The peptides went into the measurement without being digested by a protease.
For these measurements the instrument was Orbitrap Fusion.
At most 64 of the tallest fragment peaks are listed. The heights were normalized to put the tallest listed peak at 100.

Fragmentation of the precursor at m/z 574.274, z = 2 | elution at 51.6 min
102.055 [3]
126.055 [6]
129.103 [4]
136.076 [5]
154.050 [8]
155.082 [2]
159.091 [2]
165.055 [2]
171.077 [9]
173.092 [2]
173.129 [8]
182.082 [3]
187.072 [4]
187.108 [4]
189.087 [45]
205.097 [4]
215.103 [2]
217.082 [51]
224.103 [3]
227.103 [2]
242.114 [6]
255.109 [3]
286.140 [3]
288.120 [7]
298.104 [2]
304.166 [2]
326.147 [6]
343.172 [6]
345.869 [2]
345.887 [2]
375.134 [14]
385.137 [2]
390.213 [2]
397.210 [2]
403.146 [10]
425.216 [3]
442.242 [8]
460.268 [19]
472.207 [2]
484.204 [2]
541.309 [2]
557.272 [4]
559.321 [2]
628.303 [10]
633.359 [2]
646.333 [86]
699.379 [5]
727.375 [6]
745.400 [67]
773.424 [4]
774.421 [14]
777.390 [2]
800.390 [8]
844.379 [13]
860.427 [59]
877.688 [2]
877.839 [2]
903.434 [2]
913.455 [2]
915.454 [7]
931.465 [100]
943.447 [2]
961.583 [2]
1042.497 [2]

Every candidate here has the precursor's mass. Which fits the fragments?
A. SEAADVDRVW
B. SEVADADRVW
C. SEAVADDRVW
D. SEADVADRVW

It is D, SEADVADRVW. b and y ions with a match: 9 for A, 8 for B, 9 for C and 12 for D.

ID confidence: 99%
Annotation: 102.06 imm. E | 159.09 imm. W | 187.07 int(AD) | 187.11 int(DV-CO) | 189.09 a2 | 205.10 y1 | 215.10 int(DV) | 217.08 b2 | 286.14 int(ADV) | 288.12 b3 | 304.17 y2 | 343.17 int(ADR) | 385.14 b4-H2O | 403.15 b4 | 442.24 int(VADR) | 460.27 y3 | 484.20 b5-H2O | 646.33 y5 | 745.40 y6 | 844.38 b8 | 860.43 y7 | 913.46 y8-H2O | 915.45 a9 | 931.47 y8 | 943.45 b9 | 1042.50 y9-H2O